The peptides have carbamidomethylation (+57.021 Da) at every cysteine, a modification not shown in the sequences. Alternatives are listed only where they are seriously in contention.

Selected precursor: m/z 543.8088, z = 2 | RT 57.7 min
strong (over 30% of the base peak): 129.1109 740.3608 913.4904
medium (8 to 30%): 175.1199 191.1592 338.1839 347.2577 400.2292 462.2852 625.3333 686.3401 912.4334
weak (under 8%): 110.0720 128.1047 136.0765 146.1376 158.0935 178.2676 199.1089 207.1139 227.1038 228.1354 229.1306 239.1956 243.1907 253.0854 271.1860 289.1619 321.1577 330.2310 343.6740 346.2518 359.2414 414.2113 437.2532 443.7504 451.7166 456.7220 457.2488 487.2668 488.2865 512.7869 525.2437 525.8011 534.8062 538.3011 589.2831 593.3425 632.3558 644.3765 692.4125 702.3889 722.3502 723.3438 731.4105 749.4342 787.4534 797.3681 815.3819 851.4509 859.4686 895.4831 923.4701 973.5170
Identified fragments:
y1 +R 175.1199
y5 593.3425
y6 +V 692.4125
y7 +G 749.4342
y8(2+) +H 443.7504
y9 +S 973.5170
y9(2+) 487.2668
b3 +LSH 338.1839
y1-NH3 158.0935
parent-H2O(2+) 534.8062
imm. H 110.0720
imm. Y 136.0765
Possible identities: {"LSHGVAAYLR": "high, 90%"}
Mods: none
Theoretical neutral mass: 1085.5982 Da
Mass error: +4.5 ppm
Cleavages seen: 6 of 9
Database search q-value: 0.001
From protein: Superoxide dismutase SodM-like protein (RHE_CH02717, Q2K6P8)
Precursor neutral mass: 1085.603 Da
Order taken from the database: A6-L9

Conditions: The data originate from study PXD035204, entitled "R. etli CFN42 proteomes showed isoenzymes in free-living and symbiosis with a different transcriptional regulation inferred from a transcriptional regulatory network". The sample originates from Rhizobium etli CFN 42. Recorded for this sample: strain: CFN42; material: bacteroids from root nodules; setting: symbiosis with Phaseolus vulgaris; time: 18 days post-inoculation. The enzyme used for digestion was trypsin. The fragmentation method was HCD, and the measurements were made on LTQ.